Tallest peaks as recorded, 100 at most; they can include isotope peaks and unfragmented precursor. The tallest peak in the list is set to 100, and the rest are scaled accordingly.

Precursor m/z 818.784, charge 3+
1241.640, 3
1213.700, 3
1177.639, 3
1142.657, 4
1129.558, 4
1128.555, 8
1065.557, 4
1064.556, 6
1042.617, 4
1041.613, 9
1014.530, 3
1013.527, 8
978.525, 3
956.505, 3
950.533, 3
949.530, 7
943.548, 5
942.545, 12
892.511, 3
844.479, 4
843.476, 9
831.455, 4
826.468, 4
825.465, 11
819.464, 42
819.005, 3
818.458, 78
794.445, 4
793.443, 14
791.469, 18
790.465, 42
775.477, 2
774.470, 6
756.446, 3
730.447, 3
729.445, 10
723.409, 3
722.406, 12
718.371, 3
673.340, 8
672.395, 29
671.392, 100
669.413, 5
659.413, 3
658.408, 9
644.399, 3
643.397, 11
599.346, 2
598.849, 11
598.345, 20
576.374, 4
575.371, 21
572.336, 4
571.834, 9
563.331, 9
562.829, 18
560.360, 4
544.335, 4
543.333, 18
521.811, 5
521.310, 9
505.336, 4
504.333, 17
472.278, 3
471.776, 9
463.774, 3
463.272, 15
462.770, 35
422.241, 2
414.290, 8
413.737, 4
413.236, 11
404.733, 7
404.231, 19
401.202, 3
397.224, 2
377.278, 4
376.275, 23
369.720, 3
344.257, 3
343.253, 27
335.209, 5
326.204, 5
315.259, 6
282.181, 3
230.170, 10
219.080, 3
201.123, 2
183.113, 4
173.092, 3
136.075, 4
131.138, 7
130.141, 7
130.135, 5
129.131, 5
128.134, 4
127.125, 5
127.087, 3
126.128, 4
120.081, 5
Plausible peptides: {"(+229.16)-IPGTASSVVTALDGYAM(+15.99)AQK(+229.16)": "99%"}
Modified residues: a TMT 6/10/11-plex tag on the N-terminus, oxidation on M17 and a TMT 6/10/11-plex tag on K20
Formula: C102[13C]8H182N24[15N]2O34S
Matched intensity: 36%
Cleavages seen: 16 of 19
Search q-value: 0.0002
From protein: C4-dicarboxylate ABC transporter (DQK91_02575, A0A6P1ZQR8)
Species: Oceanidesulfovibrio marinus
Measured neutral mass: 2453.330 Da
Labelled peaks: y1 376.275, y2 504.333, y3 575.371, y4 722.406, y5 793.443, y5++ 397.224, y6 956.505, y7 1013.527, y8 1128.555, y9 1241.640, b1 343.253, b5 669.413, b6 756.446, b7 843.476, b8 942.545, b9 1041.613, b10 1142.657, b11 1213.700, y4-CH4SO 658.408, y5-CH4SO 729.445, y6-CH4SO 892.511, y7-CH4SO 949.530, y8-CH4SO 1064.556, y9-CH4SO 1177.639, b7-H2O 825.465, a1 315.259, internal-TALD 401.202, imm(Y) 136.075, cleaved tag 230.170, tag reporter 126.128, tag reporter 127.125, tag reporter 128.134, tag reporter 129.131, tag reporter 130.135, tag reporter 130.141, tag reporter 131.138, b1 iso1 344.257, y1 iso1 377.278, y2 iso1 505.336, y3 iso1 576.374, y4-CH4SO iso1 659.413, y4 iso1 723.409, y5-CH4SO iso1 730.447, y5 iso1 794.445, b7-H2O iso1 826.468, b7 iso1 844.479, b8 iso1 943.548, y7-CH4SO iso1 950.533, y7 iso1 1014.530, b9 iso1 1042.617, y8-CH4SO iso1 1065.557, y8 iso1 1129.558

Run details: Organism(s): Oceanidesulfovibrio marinus. Experimental condition: run type: fraction series; strain: CS1; material: cells. The proteins had been digested by trypsin. Acquisition details: instrument Q Exactive Plus, fragmentation HCD.